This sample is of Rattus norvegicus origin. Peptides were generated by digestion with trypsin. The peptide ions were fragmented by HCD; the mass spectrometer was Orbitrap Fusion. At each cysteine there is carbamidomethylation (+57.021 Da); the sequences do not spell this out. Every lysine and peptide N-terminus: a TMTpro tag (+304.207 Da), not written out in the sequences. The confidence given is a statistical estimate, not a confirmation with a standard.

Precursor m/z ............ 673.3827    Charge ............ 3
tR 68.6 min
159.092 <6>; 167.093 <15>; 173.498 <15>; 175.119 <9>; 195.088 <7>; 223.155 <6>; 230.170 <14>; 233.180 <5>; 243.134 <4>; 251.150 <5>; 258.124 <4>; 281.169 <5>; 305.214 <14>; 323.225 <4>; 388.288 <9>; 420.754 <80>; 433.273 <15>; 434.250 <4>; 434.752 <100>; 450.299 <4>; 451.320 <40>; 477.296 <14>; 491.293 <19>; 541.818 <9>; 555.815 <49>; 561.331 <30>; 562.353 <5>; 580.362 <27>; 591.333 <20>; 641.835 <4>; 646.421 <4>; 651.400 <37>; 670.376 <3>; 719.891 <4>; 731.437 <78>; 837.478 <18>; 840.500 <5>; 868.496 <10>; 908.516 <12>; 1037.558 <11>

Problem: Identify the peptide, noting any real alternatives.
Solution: QQLGHIEAWAEK 99%

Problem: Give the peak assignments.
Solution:
m/z 451.320: y1 +K
m/z 580.362: y2 +E
m/z 651.400: y3 +A
m/z 837.478: y4 +W
m/z 908.516: y5 +A
m/z 1037.558: y6 +E
m/z 433.273: b1 +Q
m/z 561.331: b2 +Q
m/z 731.437: b4 +LG
m/z 868.496: b5 +H
m/z 434.752: b5²⁺
m/z 491.293: b6²⁺ +I
m/z 555.815: b7²⁺ +E
m/z 591.333: b8²⁺ +A
m/z 719.891: b10²⁺ +WA
m/z 562.353: y2-H2O
m/z 646.421: a3
m/z 840.500: a5
m/z 167.093: int GH-CO
m/z 195.088: int GH
m/z 223.155: int HI-CO
m/z 243.134: int IE
m/z 251.150: int HI
m/z 258.124: int AW
m/z 159.092: imm(W)
m/z 305.214: cleaved tag

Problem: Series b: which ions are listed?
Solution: b1, b2, b4, b5, b6, b7, b8 and b10.

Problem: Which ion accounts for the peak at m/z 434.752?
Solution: m/z 434.752: b5²⁺, the first 5 residues (QQLGH), charge 2+.

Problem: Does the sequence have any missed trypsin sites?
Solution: Count: 0.